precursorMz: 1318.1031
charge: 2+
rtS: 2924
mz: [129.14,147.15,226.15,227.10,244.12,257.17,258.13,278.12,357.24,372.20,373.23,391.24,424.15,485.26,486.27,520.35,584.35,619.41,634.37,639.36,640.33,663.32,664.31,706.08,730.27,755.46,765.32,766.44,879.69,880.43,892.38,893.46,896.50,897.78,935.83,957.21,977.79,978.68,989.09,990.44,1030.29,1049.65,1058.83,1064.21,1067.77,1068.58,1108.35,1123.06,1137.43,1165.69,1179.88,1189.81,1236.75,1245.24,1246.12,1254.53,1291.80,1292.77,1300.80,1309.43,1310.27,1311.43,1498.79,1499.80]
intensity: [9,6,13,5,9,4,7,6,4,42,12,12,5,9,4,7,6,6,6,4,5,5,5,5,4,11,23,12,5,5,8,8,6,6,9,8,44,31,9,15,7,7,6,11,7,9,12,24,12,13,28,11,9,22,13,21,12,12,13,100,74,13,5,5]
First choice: EKNEIQNRLEEDQEDMNELMK (0.98)
Calculated mass: 2634.1901 Da
Precursor mass error: +0.6 ppm
Share of listed intensity explained: 38%
Protein match: Unconventional myosin-XVIIIa (Myo18a, Q9JMH9)
Location: 1736-1756
Organism: Mus musculus
Precursor neutral mass: 2634.192 Da
Residues whose order the peaks leave open: E1-K2, E4-E10, E11-D12, Q13-E14
Fragment matches: y1-H2O at 129.14; y1 at 147.15; b2 at 258.13; y2 at 278.12; b3 at 372.20; y3 at 391.24; y4 at 520.35; y5 at 634.37; y6 at 765.32; y6 M+1 at 766.44; y7 at 880.43; b15²⁺ at 935.83; b18²⁺ at 1123.06; y9 at 1137.43; y19²⁺ at 1189.81; b10 at 1254.53; precursor-H2O²⁺ at 1309.43; b12 at 1498.79; b12 M+1 at 1499.80

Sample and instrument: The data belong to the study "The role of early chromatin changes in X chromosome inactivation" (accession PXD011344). Sampled organism(s): Mus musculus. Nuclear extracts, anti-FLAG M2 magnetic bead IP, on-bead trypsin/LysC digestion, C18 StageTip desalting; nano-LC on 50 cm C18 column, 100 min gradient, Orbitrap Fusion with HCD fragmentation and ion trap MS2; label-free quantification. The sample: strain: TX1072 female embryonic stem cell line or derived clone; material: embryonic stem cell nuclear extract; extract: anti-FLAG immunoprecipitation, on-bead digest. Cleaved with trypsin. Tandem mass spectra were obtained on Orbitrap Fusion by means of HCD fragmentation. Fragment m/z values are accurate only to about 0.5.